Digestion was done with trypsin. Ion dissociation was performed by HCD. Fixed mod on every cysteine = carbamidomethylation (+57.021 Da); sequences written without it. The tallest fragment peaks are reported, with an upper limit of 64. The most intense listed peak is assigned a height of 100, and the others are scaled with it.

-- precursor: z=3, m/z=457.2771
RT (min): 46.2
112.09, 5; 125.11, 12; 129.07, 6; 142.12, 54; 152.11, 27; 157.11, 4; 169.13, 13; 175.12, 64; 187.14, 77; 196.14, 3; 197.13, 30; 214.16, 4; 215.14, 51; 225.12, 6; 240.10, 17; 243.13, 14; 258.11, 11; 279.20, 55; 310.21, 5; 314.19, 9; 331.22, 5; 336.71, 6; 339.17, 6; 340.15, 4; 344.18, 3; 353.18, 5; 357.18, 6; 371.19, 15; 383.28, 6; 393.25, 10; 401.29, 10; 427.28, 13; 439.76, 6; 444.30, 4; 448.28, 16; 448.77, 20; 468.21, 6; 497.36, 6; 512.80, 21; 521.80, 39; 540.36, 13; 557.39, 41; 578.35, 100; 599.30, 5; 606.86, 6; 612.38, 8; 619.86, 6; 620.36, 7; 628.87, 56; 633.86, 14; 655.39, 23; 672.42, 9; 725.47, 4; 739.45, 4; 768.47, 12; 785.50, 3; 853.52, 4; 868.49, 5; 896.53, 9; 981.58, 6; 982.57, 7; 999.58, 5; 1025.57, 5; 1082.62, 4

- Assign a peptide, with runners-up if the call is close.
  LTLEQIDLIRR [almost certain]

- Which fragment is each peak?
  R-NH3 immonium (112.09); y1-H2O+ (157.11); y1+ (175.12); a2+ (187.14); b2-H2O+ (197.13); b2+ (215.14); LE-H2O internal (225.12); EQ-H2O internal (240.10); LE internal (243.13); EQ internal (258.11); y4++ (279.20); b3-H2O+ (310.21); y2-NH3+ (314.19); y2+ (331.22); y5++ (336.71); TLE internal (344.18); LEQ-H2O internal (353.18); QID internal (357.18); LEQ internal (371.19); LIR internal (383.28); y6++ (393.25); y3-NH3+ (427.28); y3+ (444.30); y7-H2O++ (448.28); y7-NH3++ (448.77); y8-H2O++ (512.80); y8++ (521.80); y4-NH3+ (540.36); y4+ (557.39); y9++ (578.35); y10-H2O++ (619.86); y10-H2O++ M+1 (620.36); y10++ (628.87); y5-NH3+ (655.39); y5+ (672.42); y6-NH3+ (768.47); y6+ (785.50); y7-NH3+ (896.53); y8-NH3+ (1025.57)

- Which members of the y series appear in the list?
  y1, y2, y3, y4, y5, y6, y8, y9 and y10.

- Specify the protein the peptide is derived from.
  Dipeptidase 2 (DPEP2, Q9H4A9), residues 148 to 158.